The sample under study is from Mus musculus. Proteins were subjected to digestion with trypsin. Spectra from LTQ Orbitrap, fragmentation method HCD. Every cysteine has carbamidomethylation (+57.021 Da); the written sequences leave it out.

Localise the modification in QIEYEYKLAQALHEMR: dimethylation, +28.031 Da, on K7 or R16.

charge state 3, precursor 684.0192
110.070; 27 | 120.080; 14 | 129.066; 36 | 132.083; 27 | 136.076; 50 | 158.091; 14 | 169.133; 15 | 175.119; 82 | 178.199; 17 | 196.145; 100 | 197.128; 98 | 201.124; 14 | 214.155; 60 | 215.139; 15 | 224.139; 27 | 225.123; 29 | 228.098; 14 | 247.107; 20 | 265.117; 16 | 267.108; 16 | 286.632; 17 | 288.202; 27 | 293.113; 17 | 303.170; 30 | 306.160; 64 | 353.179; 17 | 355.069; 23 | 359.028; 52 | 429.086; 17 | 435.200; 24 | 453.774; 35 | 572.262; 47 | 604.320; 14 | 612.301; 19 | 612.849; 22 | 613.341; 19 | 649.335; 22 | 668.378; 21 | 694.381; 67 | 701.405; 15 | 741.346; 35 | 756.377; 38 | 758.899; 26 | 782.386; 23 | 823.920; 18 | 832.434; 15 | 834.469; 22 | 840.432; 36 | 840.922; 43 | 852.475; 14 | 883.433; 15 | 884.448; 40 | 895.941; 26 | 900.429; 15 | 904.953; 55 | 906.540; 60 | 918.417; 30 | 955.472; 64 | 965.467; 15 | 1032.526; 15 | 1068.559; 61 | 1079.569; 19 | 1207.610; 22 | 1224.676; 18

y1+ at 175.119, y2+ at 306.160 and y8+ at 955.472: consistent with K7, not with R16. The peptide is QIEYEYK[Dimethyl]LAQALHEMR, with the modification on K7.

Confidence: probable
Assigned peaks:
- y1+, 175.119
- y2+, 306.160
- y3+, 435.200
- y4+, 572.262
- y4++, 286.632
- y6+, 756.377
- y7+, 884.448
- y8+, 955.472
- y9+, 1068.559
- y10+, 1224.676
- y10++, 612.849
- y11++, 694.381
- y12++, 758.899
- y13++, 840.432
- y14++, 904.953
- y1-NH3+, 158.091
- y14-H2O++, 895.941
- b2-H2O+, 224.139
- b2-NH3+, 225.123
- b3-H2O+, 353.179
- b7-NH3+, 965.467
- a2+, 214.155
- int(EY-CO), 265.117
- int(HE), 267.108
- int(EY), 293.113
- int(YEYK[Dimethyl]), 612.301
- imm. H, 110.070
- imm. Y, 136.076